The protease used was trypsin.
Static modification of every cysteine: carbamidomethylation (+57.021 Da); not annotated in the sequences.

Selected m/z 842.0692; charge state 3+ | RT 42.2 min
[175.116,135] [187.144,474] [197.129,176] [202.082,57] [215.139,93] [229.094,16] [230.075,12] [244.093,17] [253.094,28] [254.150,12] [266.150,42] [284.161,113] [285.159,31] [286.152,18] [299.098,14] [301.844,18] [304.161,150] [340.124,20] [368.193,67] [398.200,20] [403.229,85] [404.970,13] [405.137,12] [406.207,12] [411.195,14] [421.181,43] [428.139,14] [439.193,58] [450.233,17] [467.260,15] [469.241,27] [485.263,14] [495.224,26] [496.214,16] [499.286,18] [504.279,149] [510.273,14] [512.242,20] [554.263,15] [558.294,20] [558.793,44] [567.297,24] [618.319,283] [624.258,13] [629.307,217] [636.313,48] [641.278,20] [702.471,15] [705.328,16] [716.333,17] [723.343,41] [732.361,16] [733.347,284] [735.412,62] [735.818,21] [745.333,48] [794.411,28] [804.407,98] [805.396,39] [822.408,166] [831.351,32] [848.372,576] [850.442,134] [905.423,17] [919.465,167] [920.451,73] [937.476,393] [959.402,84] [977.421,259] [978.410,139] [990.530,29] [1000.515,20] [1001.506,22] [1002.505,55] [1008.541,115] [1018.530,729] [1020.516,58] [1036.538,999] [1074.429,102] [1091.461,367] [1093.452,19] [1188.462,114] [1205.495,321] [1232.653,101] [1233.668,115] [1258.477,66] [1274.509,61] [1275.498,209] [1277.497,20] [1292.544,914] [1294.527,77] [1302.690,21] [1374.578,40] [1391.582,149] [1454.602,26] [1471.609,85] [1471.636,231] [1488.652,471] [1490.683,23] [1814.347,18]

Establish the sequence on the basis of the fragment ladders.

The precursor, m/z 842.0692 with charge state 3+, has neutral mass 2523.186 Da.

Start at 19.018 (water plus a proton) and follow the y series from the C-terminus:
y1 175.116: +156.098 = R
y2 304.161: +129.045 = E
y3 403.229: +99.068 = V
y4 504.279: +101.050 = T
y5 618.319: +114.040 = N
y6 733.347: +115.028 = a mass that would fit D
y7 848.372: +115.025 = D
y8 977.421: +129.049 = E
y9 1091.461: +114.040 = N
y10 1205.495: +114.034 = N
y11 1292.544: +87.049 = S
y13 1488.652: +196.108 = a mass that would fit P + V
What is left from the last y ion to MH+: 1035.54 = a stretch of undetermined residues

b-ion ladder, read starting at the N-terminus, from a single proton (1.007):
b2 215.139: +214.132 = a mass that would fit L/I + T
b ion 499.286: +284.147 = a mass that would fit F + H, or Q + R
b ion 735.412: +236.126 = a mass that would fit H + V
b ion 850.442: +115.030 = D
b ion 937.476: +87.034 = S
b ion 1036.538: +99.062 = V
b ion 1232.653: +196.115 = a mass that would fit P + V

Reading, N- to C-terminus: [214.132][284.147][236.126]DSV[196.115]SNNED[115.028]NTVER (unresolved stretches are given as masses).

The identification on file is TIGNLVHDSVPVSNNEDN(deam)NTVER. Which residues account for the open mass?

214.132 Da is TI, whose residues add up to 214.132.
284.147 Da is GNL, whose residues add up to 284.148.
236.126 Da is VH, whose residues add up to 236.127.
196.115 Da is PV, whose residues add up to 196.121.
115.028 Da is N(deam), whose residues add up to 115.027.
Its calculated mass is 2523.184 Da, and the precursor gives 2523.186.

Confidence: 0.95
Matched peaks: {"175.116": "y1", "187.144": "a2", "197.129": "b2-H2O", "202.082": "internal-SN", "215.139": "b2", "229.094": "internal-NN", "230.075": "internal-N(deam)N", "244.093": "internal-NE", "253.094": "internal-HD", "254.150": "b3-H2O", "266.150": "internal-SVP-H2O", "284.161": "internal-SVP", "286.152": "y2-H2O", "304.161": "y2", "340.124": "internal-HDS", "368.193": "b4-H2O", "398.200": "internal-PVSN", "403.229": "y3", "439.193": "internal-VHDS", "469.241": "b9^2", "499.286": "b5", "504.279": "y4", "512.242": "internal-PVSNN", "558.294": "b11-H2O^2", "558.793": "b11-NH3^2", "567.297": "b11^2", "618.319": "y5", "716.333": "y6-NH3", "733.347": "y6", "735.412": "b7", "735.818": "y13-H2O^2", "831.351": "y7-NH3", "848.372": "y7", "850.442": "b8", "919.465": "b9-H2O", "920.451": "b9-NH3", "937.476": "b9", "959.402": "y8-H2O", "977.421": "y8", "1008.541": "a10", "1018.530": "b10-H2O", "1036.538": "b10", "1074.429": "y9-NH3", "1091.461": "y9", "1188.462": "y10-NH3", "1205.495": "y10", "1232.653": "b12", "1274.509": "y11-H2O", "1275.498": "y11-NH3", "1292.544": "y11", "1302.690": "b13-NH3", "1374.578": "y12-NH3", "1391.582": "y12", "1471.636": "y13-NH3", "1488.652": "y13"}